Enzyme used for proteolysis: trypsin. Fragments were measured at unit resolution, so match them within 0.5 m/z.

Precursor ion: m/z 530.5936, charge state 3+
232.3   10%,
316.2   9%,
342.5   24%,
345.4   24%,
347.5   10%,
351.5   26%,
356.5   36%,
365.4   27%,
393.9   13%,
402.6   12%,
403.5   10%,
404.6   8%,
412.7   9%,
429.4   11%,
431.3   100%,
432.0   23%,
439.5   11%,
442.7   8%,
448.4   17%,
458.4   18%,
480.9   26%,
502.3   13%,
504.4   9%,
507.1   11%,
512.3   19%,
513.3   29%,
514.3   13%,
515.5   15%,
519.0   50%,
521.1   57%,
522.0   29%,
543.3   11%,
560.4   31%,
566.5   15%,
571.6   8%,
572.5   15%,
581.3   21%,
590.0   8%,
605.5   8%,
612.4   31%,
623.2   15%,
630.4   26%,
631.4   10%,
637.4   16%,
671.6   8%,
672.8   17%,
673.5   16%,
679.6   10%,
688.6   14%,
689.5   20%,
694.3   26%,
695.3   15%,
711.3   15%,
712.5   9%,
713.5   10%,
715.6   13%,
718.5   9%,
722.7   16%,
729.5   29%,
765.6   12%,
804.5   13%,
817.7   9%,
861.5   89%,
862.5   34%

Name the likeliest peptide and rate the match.
VDTINSVGDEEGNIK - confident, 99%

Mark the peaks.
316.2 b3
345.4 y6(2+)
356.5 b7-H2O(2+)
365.4 b7(2+)
393.9 b8(2+) or y7-H2O(2+)
431.3 y4
480.9 y9(2+)
543.3 b5
560.4 y5
581.3 y11(2+)
612.4 b6-H2O
630.4 b6
631.4 b6 isotope
688.6 y13(2+)
689.5 y6
729.5 b7
804.5 y7
861.5 y8
862.5 y8 isotope

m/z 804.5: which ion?
The signal at m/z 804.5 corresponds to y7, namely the last 7 residues (DEEGNIK), charge 1+.

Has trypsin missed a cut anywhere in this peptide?
No.